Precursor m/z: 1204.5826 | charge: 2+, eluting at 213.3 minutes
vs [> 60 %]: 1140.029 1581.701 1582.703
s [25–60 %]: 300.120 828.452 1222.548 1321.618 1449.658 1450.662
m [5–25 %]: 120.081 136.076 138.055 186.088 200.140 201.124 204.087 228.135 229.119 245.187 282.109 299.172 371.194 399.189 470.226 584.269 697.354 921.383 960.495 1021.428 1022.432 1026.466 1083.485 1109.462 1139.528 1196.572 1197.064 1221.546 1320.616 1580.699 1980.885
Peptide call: DIEDFYHTSIVEMPSDVANLI
Confidence: fairly confident, 90%
Modifications: none
Precursor error: +10.5 ppm
Cleavages seen: 7 of 20
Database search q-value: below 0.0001
Measured neutral mass: 2407.151 Da
Stretches of unproven order: D1-I2, E3-T8, S9-I10, P14-N19
Matched peaks: 120.081: immonium F, 136.076: immonium Y, 201.124: a2, 229.119: b2, 245.187: y2, 282.109: internal PSD-H2O, 299.172: internal ANL, 300.120: internal PSD, 399.189: internal PSDV, 470.226: internal PSDVA, 584.269: internal PSDVAN, 828.452: y8, 1021.428: b8, 1022.432: b8+i, 1221.546: b10, 1320.616: b11, 1449.658: b12, 1580.699: b13

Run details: Sample organism: Bombyx mori. Silkworm proteins, HILIC-enriched and trypsin-digested in solution (or gel bands in-gel digested), run on an Ultimate 3000 nano-HPLC with PepMap precolumn and a Q Exactive HF by LC-MS/MS. Protein digestion was performed with trypsin. The fragmentation method was HCD, and the measurements were made on Q Exactive HF.